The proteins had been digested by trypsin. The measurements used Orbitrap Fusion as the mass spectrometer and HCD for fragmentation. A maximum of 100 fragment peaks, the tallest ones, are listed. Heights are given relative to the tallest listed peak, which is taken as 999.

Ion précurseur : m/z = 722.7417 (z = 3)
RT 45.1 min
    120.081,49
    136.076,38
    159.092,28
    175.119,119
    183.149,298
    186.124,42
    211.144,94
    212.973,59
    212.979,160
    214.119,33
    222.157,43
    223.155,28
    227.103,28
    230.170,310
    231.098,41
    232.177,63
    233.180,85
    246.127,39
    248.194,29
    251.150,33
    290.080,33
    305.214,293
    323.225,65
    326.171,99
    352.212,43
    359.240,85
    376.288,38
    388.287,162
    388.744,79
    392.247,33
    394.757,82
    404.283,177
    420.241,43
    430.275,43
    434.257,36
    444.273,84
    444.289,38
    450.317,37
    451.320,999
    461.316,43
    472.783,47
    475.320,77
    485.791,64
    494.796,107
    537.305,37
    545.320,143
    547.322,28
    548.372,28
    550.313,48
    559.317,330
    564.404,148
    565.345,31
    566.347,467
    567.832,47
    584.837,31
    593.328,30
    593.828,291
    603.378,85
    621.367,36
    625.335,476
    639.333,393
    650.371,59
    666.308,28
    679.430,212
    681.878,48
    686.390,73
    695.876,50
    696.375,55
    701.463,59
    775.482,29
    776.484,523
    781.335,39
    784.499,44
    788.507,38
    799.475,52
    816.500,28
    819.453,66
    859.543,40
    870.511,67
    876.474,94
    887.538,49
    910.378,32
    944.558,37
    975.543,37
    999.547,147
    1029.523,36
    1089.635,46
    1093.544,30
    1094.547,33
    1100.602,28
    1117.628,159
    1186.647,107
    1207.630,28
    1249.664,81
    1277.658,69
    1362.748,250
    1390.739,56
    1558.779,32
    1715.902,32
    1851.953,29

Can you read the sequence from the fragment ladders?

The neutral mass is 2165.203 Da for the 3+ precursor at m/z 722.7417.

For the y series, read from the C-terminus and start from water plus a proton (19.018):
y1 451.320: +432.302 = K(+304.21)
y2 566.347: +115.027 = D
y3 679.430: +113.083 = L/I
y4 776.484: +97.054 = P
Beyond the last y ion, up to the whole peptide (MH+): 1389.73 = a stretch that the mass alone does not identify

b-ion series, N-terminus onward, starting at 1.007 (a proton):
b1 461.316: +460.309 = R with the terminal +304.21
b 816.500: +355.184 = a stretch that the mass alone does not identify
b 887.538: +71.038 = A
b 1117.628: +230.090 = possibly E + T, or M + V (order not shown)
b 1277.658: +160.030 = C(+57.02)
b 1390.739: +113.081 = L/I
b 1715.902: +325.163 = a stretch that the mass alone does not identify
Spacing between the final b ion and MH+ minus water: 432.30 = K(+304.21)

The steps fix [TMTpro]-R<gap 355.184>A<gap 230.090>C[Carbamidomethyl]LPLDK[TMTpro], where a mass stands for residues that they leave open. Any L could be I.

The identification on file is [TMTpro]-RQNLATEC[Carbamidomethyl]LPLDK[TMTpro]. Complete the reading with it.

355.184: QNL, 355.186 by calculation
230.090: TE, 230.090 by calculation
Calculated mass 2165.212 Da; observed 2165.203 Da.

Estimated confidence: secure
Fragment assignments: 183.149 is int(LP-28) | 211.144 is int(LP) | 231.098 is int(TE) | 290.080 is int(EC[Carbamidomethyl]) | 305.214 is intact tag | 326.171 is int(PLD) | 352.212 is b3^2+ | 388.744 is y4^2+ | 444.273 is b5^2+ | 451.320 is y1 | 461.316 is b1 | 485.791 is b6-18^2+ | 494.796 is b6^2+ | 550.313 is b7-18^2+ | 559.317 is b7^2+ | 566.347 is y2 | 639.333 is b8^2+ | 679.430 is y3 | 686.390 is b3-17 | 695.876 is b9^2+ | 696.375 is b9^2+ isotope | 776.484 is y4 | 788.507 is a4 | 799.475 is b4-17 | 816.500 is b4 | 859.543 is a5 | 870.511 is b5-17 | 887.538 is b5 | 1089.635 is a7 | 1100.602 is b7-17 | 1117.628 is b7 | 1249.664 is a8 | 1277.658 is b8 | 1362.748 is a9 | 1390.739 is b9 | 1715.902 is b12